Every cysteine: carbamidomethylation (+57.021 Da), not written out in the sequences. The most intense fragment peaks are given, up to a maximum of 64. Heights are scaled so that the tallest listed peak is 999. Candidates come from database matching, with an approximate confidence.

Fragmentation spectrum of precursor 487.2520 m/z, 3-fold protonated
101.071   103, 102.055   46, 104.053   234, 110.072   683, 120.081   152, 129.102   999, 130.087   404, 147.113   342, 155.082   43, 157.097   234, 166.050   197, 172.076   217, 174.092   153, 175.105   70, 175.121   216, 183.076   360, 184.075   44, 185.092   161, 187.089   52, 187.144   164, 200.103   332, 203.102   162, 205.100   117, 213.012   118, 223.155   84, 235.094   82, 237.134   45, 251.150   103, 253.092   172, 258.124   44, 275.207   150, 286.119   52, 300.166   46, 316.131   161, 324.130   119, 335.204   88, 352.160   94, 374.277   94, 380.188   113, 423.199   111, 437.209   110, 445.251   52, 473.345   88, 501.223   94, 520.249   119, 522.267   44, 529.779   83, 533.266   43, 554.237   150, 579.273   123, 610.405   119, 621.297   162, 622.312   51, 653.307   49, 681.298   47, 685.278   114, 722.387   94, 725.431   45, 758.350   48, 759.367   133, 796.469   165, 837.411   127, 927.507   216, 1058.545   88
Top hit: AQTTMMADHVVKK [confident, 99%]
Bonds covered: 10 of 12 | Neutral mass: 1458.734 Da | Residues whose order the peaks leave open: A1-Q2
Fragment annotation: 129.102 = y1-H2O, 110.072 = imm(H), 130.087 = y1-NH3, 183.076 = b2-NH3, 147.113 = y1, 200.103 = b2, 104.053 = imm(M), 927.507 = y8, 796.469 = y7, 275.207 = y2, 324.130 = internal-ADH, 610.405 = y5, 423.199 = internal-ADHV, 101.071 = imm(Q), 352.160 = internal-DHV, 374.277 = y3, 473.345 = y4, 1058.545 = y9, 529.779 = y9^2, 622.312 = y11-NH3^2, 725.431 = y6

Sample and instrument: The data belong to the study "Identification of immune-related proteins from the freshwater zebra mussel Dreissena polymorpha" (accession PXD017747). The analysed material came from Dreissena polymorpha. Proteins were digested with trypsin. The data come from Q Exactive HF.